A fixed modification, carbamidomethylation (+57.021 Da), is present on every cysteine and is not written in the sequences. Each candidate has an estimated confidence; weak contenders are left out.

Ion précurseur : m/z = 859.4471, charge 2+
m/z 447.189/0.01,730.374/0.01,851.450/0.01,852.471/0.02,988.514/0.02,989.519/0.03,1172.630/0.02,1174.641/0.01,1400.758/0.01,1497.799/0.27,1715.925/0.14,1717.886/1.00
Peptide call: GYPEVALHFVK(+86.04)DEK
Probability: 35%
Next best: other (65%)
Fragment assignments:
m/z 447.189/0.01 [b4],730.374/0.01 [b7],851.450/0.01 [y6],852.471/0.02 [?],988.514/0.02 [y7],989.519/0.03 [?],1172.630/0.02 [y9],1174.641/0.01 [?],1400.758/0.01 [y11],1497.799/0.27 [y12],1715.925/0.14 [?],1717.886/1.00 [precursor]

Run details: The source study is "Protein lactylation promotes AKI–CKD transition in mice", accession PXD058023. This one is from Mus musculus. Proteins were proteolysed with trypsin. Measured on timsTOF Pro. Fragment m/z values are singly charged equivalents where a charge could be assigned, and as recorded otherwise.